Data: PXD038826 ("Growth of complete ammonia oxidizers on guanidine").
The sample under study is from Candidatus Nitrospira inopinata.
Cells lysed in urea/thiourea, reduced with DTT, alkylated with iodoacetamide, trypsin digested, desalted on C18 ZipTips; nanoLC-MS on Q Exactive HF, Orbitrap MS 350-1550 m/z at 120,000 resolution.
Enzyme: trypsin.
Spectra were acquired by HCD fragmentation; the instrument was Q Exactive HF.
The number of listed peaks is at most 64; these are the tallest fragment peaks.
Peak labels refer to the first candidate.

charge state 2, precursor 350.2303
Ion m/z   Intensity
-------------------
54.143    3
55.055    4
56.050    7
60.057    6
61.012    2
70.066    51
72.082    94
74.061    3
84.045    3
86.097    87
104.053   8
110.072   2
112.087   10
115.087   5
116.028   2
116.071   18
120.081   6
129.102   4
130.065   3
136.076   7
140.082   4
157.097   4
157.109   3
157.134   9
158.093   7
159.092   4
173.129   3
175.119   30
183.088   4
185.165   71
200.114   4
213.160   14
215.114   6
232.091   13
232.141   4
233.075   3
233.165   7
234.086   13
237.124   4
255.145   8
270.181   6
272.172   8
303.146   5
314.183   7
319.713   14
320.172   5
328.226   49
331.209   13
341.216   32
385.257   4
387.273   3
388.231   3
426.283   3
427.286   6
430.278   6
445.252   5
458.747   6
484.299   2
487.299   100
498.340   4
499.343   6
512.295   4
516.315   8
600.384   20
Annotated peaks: y1 = 175.119 | y2 = 232.141 | y3 = 331.209 | y4 = 430.278 | y5 = 487.299 | y6 = 600.384 | b2 = 213.160 | b3 = 270.181 | y1-H2O = 157.109 | y1-NH3 = 158.093 | y2-NH3 = 215.114 | y3-NH3 = 314.183 | a2 = 185.165 | internal-GV-CO = 129.102 | internal-GV = 157.097 | immonium V = 72.082 | immonium L/I = 86.097 | immonium R-NH3 = 112.087
Proposed peptide: VLGVVGR
Reliability: 99%
Also possible: -
Modified residues: none | Molecular formula: C31H58N10O8 | Monoisotopic mass: 698.4439 Da | Matched intensity: 57% | Cleavages seen: 6 of 6 | Source protein: Phosphoribosylamine--glycine ligase (purD, A0A0S4KT55) | Residues whose order the peaks leave open: none